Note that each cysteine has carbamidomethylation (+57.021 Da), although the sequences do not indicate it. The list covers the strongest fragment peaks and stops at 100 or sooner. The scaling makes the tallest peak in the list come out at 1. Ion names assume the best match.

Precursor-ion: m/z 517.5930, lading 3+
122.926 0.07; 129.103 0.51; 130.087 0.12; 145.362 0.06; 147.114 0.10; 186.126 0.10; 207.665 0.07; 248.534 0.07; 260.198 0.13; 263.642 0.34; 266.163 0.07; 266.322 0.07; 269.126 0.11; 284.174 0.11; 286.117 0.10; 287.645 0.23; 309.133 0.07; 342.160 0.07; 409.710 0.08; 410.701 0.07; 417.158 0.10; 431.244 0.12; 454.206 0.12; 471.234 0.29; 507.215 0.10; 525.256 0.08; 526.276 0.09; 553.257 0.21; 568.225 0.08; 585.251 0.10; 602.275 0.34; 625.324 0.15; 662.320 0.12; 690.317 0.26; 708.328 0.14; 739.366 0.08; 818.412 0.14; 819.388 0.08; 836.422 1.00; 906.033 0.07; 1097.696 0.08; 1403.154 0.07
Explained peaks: [(147.114, "y1 +K"), (284.174, "y2 +H"), (431.244, "y3 +F"), (625.324, "y5 +GH"), (739.366, "y6 +N"), (836.422, "y7 +P"), (186.126, "b2 +GK"), (471.234, "b5 +GNN"), (602.275, "b6 +M"), (129.103, "y1-18"), (130.087, "y1-17"), (266.163, "y2-18"), (819.388, "y7-17"), (454.206, "b5-17"), (585.251, "b6-17"), (269.126, "internal PNG"), (286.117, "internal GNN"), (309.133, "internal NGH"), (342.160, "internal GHF"), (417.158, "internal GNNM"), (553.257, "internal PNGHF"), (690.317, "internal PNGHFH")]
Putative IDs:
* GKGNNMIPNGHFHK - confident, 99%
Mods: none
Bonds covered: 9 of 13
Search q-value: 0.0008
Protein: 60S ribosomal protein L13 (LOC113497028, A0A7E5VV98)
Position in protein: 2-15
Species: Trichoplusia ni
Residues whose order the peaks leave open: G1-K2, G3-N5, G10-H11

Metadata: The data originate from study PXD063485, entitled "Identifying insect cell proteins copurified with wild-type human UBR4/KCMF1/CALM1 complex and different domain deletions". The sample is from Trichoplusia ni. The sample: strain: High Five cells; material: purified recombinant human UBR4/KCMF1/CALM1 complex with copurified insect proteins; extract: HisTrap affinity and size-exclusion purification. Enzyme used for proteolysis: trypsin. Mass spectrometer Orbitrap Exploris 480, fragmentation HCD.